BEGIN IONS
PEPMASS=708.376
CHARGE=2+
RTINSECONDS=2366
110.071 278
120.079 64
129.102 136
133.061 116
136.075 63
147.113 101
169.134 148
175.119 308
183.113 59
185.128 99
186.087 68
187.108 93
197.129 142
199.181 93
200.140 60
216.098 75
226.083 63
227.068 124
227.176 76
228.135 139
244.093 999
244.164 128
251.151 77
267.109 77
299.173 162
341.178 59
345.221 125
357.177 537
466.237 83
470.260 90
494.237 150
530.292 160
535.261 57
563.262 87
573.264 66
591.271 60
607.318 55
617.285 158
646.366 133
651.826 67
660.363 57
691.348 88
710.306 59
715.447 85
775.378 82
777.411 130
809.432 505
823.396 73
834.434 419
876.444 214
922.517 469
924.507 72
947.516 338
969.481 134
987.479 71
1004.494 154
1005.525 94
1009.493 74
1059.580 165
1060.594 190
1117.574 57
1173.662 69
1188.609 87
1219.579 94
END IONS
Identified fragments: {"H immonium": 110.071, "Y immonium": 136.075, "y1": 175.119, "a2": 200.140, "b2": 228.135, "b3": 357.177, "a4": 466.237, "b4": 494.237, "y8++": 530.292, "b5": 607.318, "y5": 646.366, "y10++": 651.826, "y6": 809.432, "y7": 922.517, "y8": 1059.580, "y9": 1188.609}
Ranking:
* LNEHLYNMIIR (firm)
Modified residues: none | Formula: C63H102N18O17S | Calculated mass: 1414.7391 Da | Explained intensity: 35% | Backbone bonds with an ion: 7 of 10 | Precursor neutral mass: 1414.737 Da

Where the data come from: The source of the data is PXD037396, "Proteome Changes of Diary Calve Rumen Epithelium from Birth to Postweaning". Species sampled: Bos taurus. Sample conditions: strain: Holstein; material: rumen epithelium. The digest was prepared with trypsin. How were the spectra acquired? On Q Exactive HF, using HCD.